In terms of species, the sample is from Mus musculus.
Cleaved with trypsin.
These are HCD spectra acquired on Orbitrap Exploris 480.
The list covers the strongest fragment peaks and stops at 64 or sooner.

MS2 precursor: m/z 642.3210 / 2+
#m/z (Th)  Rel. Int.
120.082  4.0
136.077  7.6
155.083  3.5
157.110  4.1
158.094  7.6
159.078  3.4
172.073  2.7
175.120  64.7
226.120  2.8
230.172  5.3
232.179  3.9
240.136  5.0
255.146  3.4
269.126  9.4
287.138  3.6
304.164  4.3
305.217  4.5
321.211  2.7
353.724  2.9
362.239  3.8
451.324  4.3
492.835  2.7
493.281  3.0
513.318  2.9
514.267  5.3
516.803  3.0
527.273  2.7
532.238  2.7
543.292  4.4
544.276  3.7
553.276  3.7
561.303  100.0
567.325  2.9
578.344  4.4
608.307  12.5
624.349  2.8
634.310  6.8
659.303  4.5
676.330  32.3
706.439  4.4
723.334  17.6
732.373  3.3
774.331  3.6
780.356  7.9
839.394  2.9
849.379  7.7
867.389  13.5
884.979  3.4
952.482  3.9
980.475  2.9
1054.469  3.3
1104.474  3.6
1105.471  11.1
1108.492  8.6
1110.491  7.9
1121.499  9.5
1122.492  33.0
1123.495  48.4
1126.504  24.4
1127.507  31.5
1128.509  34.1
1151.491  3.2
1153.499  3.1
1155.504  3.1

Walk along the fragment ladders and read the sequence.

The neutral mass of the precursor (m/z 642.3210, 2+) is 1282.627 Da.

y ladder (C-terminus first), start = water + proton (19.018):
y1 175.120: +156.102 = R
y2 304.164: +129.044 = E
y(n) 561.303: +257.139 = a gap consistent with R + T
y(n) 676.330: +115.027 = D
Going from the last y ion to the whole peptide (MH+): 607.30 = unidentified residues

b series read N-terminus first; origin at a proton (1.007):
b1 362.239: +361.232 = G with the terminal +304.21
b2 493.281: +131.042 = M
b3 608.307: +115.026 = D
b4 723.334: +115.027 = D
b5 780.356: +57.022 = G
b6 867.389: +87.033 = S
b7 980.475: +113.086 = L/I
From the final b ion to the full peptide (MH+, water subtracted): 285.15 = a gap consistent with E + R, or V + W

Peptide: (+304.21)-GMDDGSLER | calculated mass: 1282.615 Da. The steps do not tell L from I, so the letters chosen there are not shown by the ladders.

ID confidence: 99%
What each peak is:
175.120 y1
304.164 y2
561.303 y5
676.330 y6
362.239 b1
493.281 b2
608.307 b3
723.334 b4
780.356 b5
867.389 b6
980.475 b7
157.110 y1-H2O
158.094 y1-NH3
287.138 y2-NH3
543.292 y5-H2O
544.276 y5-NH3
659.303 y6-NH3
774.331 y7-NH3
849.379 b6-H2O
839.394 a6
952.482 a7
305.217 intact tag